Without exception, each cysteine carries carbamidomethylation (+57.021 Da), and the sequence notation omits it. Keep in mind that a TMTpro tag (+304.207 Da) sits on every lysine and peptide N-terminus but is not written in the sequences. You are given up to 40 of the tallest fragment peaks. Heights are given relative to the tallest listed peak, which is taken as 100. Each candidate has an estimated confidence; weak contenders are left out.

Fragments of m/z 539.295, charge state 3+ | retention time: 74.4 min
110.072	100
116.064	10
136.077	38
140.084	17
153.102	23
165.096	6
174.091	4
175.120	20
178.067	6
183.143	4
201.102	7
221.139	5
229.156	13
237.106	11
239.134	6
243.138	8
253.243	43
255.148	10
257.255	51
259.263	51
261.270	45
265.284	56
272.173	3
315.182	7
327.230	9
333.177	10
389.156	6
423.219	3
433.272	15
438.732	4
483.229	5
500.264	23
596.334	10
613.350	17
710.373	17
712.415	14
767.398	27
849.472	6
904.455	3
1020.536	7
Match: QYNGHVLPMPR
Est. probability: 0.99
PTMs: only the fixed ones | Elemental formula: C66[13C]7H115N19[15N]2O18S | Matched intensity: 43% | Protein's organism: Cricetulus griseus | Residues whose order the peaks leave open: P8-M9
Annotation: 110.072 -> Imm-H; 136.077 -> Imm-Y; 175.120 -> y1; 255.148 -> y2-NH3; 272.173 -> y2; 433.272 -> b1; 500.264 -> y4; 596.334 -> b2; 613.350 -> y5; 710.373 -> b3; 712.415 -> y6; 767.398 -> b4; 849.472 -> y7; 904.455 -> b5; 1020.536 -> y9

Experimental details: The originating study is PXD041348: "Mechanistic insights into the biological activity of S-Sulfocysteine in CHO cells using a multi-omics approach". The sample derives from Cricetulus griseus. Cleavage enzyme: trypsin. Mass spectrometer used: timsTOF Pro.